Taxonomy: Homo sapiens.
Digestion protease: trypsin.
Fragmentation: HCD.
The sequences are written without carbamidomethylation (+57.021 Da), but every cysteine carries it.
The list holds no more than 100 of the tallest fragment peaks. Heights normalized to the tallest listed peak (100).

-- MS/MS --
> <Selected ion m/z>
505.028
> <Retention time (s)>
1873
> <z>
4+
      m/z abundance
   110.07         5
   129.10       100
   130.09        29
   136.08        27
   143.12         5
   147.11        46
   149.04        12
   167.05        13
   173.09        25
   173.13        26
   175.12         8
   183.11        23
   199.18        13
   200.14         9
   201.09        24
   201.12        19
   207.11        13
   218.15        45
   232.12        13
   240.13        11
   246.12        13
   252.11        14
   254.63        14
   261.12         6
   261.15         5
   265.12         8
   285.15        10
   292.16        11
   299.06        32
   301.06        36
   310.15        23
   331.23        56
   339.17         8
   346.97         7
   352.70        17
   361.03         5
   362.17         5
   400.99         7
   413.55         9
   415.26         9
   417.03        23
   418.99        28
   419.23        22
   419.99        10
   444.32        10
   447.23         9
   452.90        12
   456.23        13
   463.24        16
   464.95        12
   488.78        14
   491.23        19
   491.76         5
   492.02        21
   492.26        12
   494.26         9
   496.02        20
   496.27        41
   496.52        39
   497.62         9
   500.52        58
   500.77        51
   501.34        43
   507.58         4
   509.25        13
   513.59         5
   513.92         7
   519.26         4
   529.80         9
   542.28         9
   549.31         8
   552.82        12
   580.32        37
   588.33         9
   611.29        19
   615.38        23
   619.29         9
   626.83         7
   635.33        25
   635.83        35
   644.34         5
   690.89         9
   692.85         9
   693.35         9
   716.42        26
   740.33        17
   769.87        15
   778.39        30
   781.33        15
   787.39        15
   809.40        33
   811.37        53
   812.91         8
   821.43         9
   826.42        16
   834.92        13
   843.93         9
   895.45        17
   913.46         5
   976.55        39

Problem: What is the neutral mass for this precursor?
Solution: With 1.00728 as the proton mass, (m/z − 1.00728) × 4 = 2016.083 Da.

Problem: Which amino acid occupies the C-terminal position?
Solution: Lysine, K.

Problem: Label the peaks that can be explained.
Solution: {"imm. H": 110.07, "y1-H2O": 129.10, "y1-NH3": 130.09, "imm. Y": 136.08, "y1": 147.11, "y2-H2O": 200.14, "y2-NH3": 201.12, "y2": 218.15, "b2-H2O": 240.13, "b4-H2O 2+": 246.12, "int NGI": 285.15, "b5-H2O 2+": 310.15, "y3": 331.23, "int PYT": 362.17, "y4": 444.32, "y9 2+": 488.78, "b4-H2O": 491.23, "precursor-H2O 4+": 500.52, "precursor-NH3 4+": 500.77, "y5": 501.34, "b4": 509.25, "y14 3+": 549.31, "y10 2+": 552.82, "y6": 615.38, "b5-H2O": 619.29, "y12 2+": 690.89, "b11-H2O 2+": 692.85, "b11-NH3 2+": 693.35, "y7": 716.42, "b13-H2O 2+": 778.39, "b13 2+": 787.39, "b14-H2O 2+": 834.92, "b14 2+": 843.93, "b7-H2O": 895.45, "b7": 913.46, "y9": 976.55}

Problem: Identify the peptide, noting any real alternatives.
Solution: EKNHQLYKPYTNGIIAK - 99%

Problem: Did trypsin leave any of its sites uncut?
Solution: Cleavage was missed after K2, for a total of 1.